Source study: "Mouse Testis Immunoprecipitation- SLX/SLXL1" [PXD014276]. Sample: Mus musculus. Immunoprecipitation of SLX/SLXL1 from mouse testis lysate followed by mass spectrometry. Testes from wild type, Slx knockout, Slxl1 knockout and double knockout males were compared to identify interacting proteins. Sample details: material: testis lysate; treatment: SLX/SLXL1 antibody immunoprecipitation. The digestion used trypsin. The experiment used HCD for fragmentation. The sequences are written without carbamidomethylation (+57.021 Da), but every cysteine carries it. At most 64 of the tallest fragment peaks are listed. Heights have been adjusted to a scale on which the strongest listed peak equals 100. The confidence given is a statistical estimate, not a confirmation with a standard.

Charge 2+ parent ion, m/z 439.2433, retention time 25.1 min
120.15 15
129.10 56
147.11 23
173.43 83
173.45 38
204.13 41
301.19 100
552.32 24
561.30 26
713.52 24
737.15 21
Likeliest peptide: KSTPYPGK
Conf.: firm
Theoretical neutral mass: 876.4705 Da
Error: +1.7 ppm
Explained intensity: 55%
Cleavages seen: 4 of 7
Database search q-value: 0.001
Source protein: Coiled-coil domain-containing protein 158 (Ccdc158, Q8CDI6)
Protein positions: 65-72
Taxon: Mus musculus
Observed mass: 876.472 Da
Order not shown by the fragments: K1-T3, P4-Y5
Interpreted peaks:
301.19	y3+
129.10	y1-H2O+
204.13	y2+
561.30	y5+
147.11	y1+